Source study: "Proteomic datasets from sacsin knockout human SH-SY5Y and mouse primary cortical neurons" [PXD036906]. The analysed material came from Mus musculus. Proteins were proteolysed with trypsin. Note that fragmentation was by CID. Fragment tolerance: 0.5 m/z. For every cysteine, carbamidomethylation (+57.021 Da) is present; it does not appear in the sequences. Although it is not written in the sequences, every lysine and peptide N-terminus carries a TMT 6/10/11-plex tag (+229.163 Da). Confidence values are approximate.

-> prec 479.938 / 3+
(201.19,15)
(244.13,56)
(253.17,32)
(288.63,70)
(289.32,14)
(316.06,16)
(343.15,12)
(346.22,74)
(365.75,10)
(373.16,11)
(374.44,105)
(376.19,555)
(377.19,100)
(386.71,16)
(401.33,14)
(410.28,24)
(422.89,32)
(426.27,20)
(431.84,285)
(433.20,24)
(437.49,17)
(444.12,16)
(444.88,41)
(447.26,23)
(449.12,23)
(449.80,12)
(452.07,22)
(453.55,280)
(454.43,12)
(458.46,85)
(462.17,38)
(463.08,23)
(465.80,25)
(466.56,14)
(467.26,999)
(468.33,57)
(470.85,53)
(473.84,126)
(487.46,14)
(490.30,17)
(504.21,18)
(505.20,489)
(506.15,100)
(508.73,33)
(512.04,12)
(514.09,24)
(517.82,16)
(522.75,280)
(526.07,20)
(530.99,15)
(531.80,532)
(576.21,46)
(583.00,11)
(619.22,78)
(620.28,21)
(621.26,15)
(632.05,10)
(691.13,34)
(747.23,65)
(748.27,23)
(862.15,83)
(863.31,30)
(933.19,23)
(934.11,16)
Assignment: LFEQDAEK
Posterior probability: 0.99
Modified residues: only the fixed ones | Monoisotopic mass: 1436.7917 Da | Bond coverage: 5 of 7 | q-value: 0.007 | Precursor neutral mass: 1436.792 Da | Order not shown by the fragments: L1-E3
Ion assignments:
  376.19 y(1)+
  505.20 y(2)+
  253.17 y(2)++
  576.21 y(3)+
  288.63 y(3)++
  691.13 y(4)+
  346.22 y(4)++
  410.28 y(5)++
  619.22 b(3)+
  747.23 b(4)+
  374.44 b(4)++
  431.84 b(5)++
  467.26 b(6)++
  531.80 b(7)++
  522.75 b(7)-H2O++
  462.17 a(2)+
  458.46 b(6)-H2O++ or b(6)-NH3++
  473.84 precursor-H2O+++
  377.19 y(1)+ iso1
  506.15 y(2)+ iso1
  620.28 b(3)+ iso1
  748.27 b(4)+ iso1